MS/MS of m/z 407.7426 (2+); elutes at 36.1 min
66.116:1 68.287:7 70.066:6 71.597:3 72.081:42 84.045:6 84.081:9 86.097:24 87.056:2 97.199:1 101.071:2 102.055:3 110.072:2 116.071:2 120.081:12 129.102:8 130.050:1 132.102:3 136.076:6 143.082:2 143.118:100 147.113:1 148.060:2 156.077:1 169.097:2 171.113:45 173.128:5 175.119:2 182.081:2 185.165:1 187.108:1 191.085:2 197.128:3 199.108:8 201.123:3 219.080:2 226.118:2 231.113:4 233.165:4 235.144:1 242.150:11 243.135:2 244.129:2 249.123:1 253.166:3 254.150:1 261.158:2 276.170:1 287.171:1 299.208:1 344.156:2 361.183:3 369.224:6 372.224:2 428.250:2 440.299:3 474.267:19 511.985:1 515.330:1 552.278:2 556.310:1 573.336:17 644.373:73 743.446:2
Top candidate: AVAVLRGE
Chance of being right: 0.99
Modifications: none
Molecular formula: C35H63N11O11
Precursor mass error: -0.3 ppm
Explained intensity: 73%
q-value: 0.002
Protein: Superoxide dismutase [Cu-Zn] (sod-1, P34697)
Cleavage: one end was not made by the enzyme
Annotation:
66.116 1 unknown
68.287 7 unknown
70.066 6 unknown
71.597 3 unknown
72.081 42 imm. V
84.045 6 imm. E-H2O
84.081 9 unknown
86.097 24 imm. L/I
87.056 2 unknown
97.199 1 unknown
101.071 2 unknown
102.055 3 imm. E
110.072 2 unknown
116.071 2 unknown
120.081 12 unknown
129.102 8 unknown
130.050 1 y1-H2O
132.102 3 unknown
136.076 6 unknown
143.082 2 unknown
143.118 100 a2
147.113 1 unknown
148.060 2 y1
156.077 1 unknown
169.097 2 unknown
171.113 45 b2
173.128 5 unknown
175.119 2 unknown
182.081 2 unknown
185.165 1 unknown
187.108 1 unknown
191.085 2 unknown
197.128 3 unknown
199.108 8 unknown
201.123 3 unknown
219.080 2 unknown
226.118 2 unknown
231.113 4 unknown
233.165 4 unknown
235.144 1 unknown
242.150 11 b3
243.135 2 unknown
244.129 2 unknown
249.123 1 unknown
253.166 3 unknown
254.150 1 unknown
261.158 2 unknown
276.170 1 unknown
287.171 1 y5++
299.208 1 unknown
344.156 2 y3-NH3
361.183 3 y3
369.224 6 unknown
372.224 2 y7++
428.250 2 unknown
440.299 3 AVLR internal
474.267 19 y4
511.985 1 unknown
515.330 1 unknown
552.278 2 unknown
556.310 1 y5-NH3
573.336 17 y5
644.373 73 y6
743.446 2 y7

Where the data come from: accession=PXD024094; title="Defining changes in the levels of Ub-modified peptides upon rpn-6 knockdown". Sample source (organism): Caenorhabditis elegans. Sample conditions: material: whole worms; genotype: wild type; time: day 5 of adulthood; extract: diGly (K-ε-GG) peptide enrichment; treatment: vector RNAi (control). The proteins were cleaved with trypsin. Fragmentation: HCD; instrument: Q Exactive HF.